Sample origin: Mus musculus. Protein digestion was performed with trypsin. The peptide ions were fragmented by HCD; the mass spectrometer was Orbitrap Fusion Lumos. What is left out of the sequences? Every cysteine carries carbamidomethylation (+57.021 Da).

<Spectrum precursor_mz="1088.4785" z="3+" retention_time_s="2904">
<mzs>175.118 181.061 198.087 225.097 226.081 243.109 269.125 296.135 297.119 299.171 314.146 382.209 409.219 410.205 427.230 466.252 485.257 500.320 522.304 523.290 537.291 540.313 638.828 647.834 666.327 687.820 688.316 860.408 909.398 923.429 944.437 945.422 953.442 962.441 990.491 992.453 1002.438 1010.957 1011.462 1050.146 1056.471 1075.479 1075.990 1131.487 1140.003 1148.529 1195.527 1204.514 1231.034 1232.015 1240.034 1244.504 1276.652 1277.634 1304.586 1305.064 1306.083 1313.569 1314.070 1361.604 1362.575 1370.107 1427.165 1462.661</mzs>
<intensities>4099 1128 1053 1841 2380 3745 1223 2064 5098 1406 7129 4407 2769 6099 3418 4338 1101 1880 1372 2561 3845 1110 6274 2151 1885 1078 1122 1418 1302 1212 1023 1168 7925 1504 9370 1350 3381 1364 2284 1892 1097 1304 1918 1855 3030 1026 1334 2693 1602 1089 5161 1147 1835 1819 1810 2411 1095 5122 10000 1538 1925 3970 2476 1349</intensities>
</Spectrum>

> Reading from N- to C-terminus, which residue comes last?
Arginine (R).

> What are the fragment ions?
m/z 175.118: y1
m/z 466.252: y4
m/z 537.291: y5
m/z 666.327: y6
m/z 923.429: y8
m/z 687.820: y11^2+
m/z 909.398: y16^2+
m/z 1002.438: y18^2+
m/z 1362.575: y24^2+
m/z 243.109: b2
m/z 314.146: b3
m/z 427.230: b4
m/z 540.313: b5
m/z 992.453: y9-H3PO4
m/z 1276.652: y11-H3PO4
m/z 638.828: y11-H3PO4^2+
m/z 860.408: y16-H3PO4^2+
m/z 953.442: y18-H3PO4^2+
m/z 1010.957: y19-H3PO4^2+
m/z 1075.479: y20-H3PO4^2+
m/z 1140.003: y21-H3PO4^2+
m/z 1204.514: y22-H3PO4^2+
m/z 1244.504: y22-H2O^2+
m/z 1240.034: y23-H3PO4^2+
m/z 1313.569: y24-H3PO4^2+
m/z 1370.107: y25-H3PO4^2+
m/z 225.097: b2-H2O
m/z 226.081: b2-NH3
m/z 296.135: b3-H2O
m/z 297.119: b3-NH3
m/z 409.219: b4-H2O
m/z 410.205: b4-NH3
m/z 522.304: b5-H2O
m/z 523.290: b5-NH3
m/z 299.171: internal NAL
m/z 688.316: y11^2+ M+1
m/z 1011.462: y19-H3PO4^2+ M+1
m/z 1314.070: y24-H3PO4^2+ M+1

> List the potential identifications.
QNALLFAEEEDGEAGAEDKRS[Phospho]QEEAPGHR [almost certain, 99%]

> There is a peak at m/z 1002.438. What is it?
That peak, m/z 1002.438, is y18^2+: the last 18 residues (GEAGAEDKRSQEEAPGHR), charge 2+.

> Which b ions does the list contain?
b2, b3, b4 and b5.